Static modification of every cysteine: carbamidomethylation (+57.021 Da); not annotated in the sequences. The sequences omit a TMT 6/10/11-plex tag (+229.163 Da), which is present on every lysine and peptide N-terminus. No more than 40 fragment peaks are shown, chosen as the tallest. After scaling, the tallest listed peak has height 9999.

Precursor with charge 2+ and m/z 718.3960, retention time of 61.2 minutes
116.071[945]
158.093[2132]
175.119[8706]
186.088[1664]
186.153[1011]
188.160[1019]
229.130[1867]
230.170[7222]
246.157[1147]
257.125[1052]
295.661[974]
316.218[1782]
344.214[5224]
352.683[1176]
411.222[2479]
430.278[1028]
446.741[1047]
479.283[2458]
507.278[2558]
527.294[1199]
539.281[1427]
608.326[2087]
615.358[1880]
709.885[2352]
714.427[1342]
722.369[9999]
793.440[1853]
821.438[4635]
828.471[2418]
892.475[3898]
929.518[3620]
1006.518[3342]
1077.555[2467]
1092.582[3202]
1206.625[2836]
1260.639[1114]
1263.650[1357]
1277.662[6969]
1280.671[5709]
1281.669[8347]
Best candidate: NYTNVANALAR
Match probability: 99%
PTMs: only the fixed ones
Theoretical neutral mass: 1434.7782 Da
Share of listed intensity explained: 69%
Cleavages seen: 10 of 10
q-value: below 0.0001
From protein: Mitochondrial 2-oxoglutarate/malate carrier protein (Dmel\CG1907, Q9VAJ9)
Organism: Drosophila melanogaster
Precursor neutral mass: 1434.777 Da
Order not fixed by the main ion series: none
Peak annotations: 158.093 (y(1)-NH3), 175.119 (y(1)), 186.088 (int AN), 229.130 (y(2)-NH3), 230.170 (cleaved tag), 246.157 (y(2)), 257.125 (int ANA), 316.218 (a(1)), 344.214 (b(1)), 430.278 (y(4)), 479.283 (a(2)), 507.278 (b(2)), 527.294 (y(5)-NH3), 608.326 (b(3)), 615.358 (y(6)), 709.885 (parent-NH3++), 714.427 (y(7)), 722.369 (b(4)), 793.440 (a(5)), 821.438 (b(5)), 828.471 (y(8)), 892.475 (b(6)), 929.518 (y(9)), 1006.518 (b(7)), 1077.555 (b(8)), 1092.582 (y(10))

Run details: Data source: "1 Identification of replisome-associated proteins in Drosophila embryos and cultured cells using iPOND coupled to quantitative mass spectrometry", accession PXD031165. Source species: Drosophila melanogaster. Sample conditions: extract: iPOND streptavidin pull-down of EdU-labelled nascent chromatin; multiplexed conditions: EdU pulse and thymidine chase replicates. Proteins were digested with trypsin. The technique used to fragment the peptides was HCD.